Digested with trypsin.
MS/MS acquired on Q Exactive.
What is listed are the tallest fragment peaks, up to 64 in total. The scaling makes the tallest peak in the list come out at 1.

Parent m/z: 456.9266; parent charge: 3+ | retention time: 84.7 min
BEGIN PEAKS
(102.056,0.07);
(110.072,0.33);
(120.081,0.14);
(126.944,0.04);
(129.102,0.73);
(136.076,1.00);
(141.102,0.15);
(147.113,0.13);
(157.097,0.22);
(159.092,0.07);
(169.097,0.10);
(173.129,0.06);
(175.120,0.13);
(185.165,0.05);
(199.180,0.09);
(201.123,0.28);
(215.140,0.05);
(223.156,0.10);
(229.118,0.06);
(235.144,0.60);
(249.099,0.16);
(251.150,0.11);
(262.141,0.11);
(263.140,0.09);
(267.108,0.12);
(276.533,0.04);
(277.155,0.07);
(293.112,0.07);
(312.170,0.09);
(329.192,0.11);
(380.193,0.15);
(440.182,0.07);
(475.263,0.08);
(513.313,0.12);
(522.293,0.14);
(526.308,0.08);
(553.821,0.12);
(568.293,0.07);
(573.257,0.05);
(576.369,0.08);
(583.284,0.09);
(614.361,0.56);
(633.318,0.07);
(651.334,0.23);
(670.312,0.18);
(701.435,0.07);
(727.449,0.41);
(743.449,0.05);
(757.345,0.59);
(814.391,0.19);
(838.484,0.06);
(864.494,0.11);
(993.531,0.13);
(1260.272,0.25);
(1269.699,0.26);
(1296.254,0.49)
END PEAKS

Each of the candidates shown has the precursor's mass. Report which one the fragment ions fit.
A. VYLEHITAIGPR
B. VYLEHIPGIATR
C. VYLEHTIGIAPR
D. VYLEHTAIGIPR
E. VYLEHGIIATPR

Answer: A

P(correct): 0.99
Ions assigned:
mz,ion
136.08,imm. Y
235.14,a2
614.36,y6
727.45,y7
110.07,imm. H
1269.70,y11
249.10,int(EH-H2O)
380.19,int(LEH)
993.53,y9
175.12,y1
267.11,int(EH)
513.31,y5
553.82,y10^2
329.19,y3
251.15,int(HI)
864.49,y8
223.16,int(HI-CO)
312.17,y3-NH3
263.14,b2
102.06,imm. E
277.16,int(YL)
215.14,int(IT)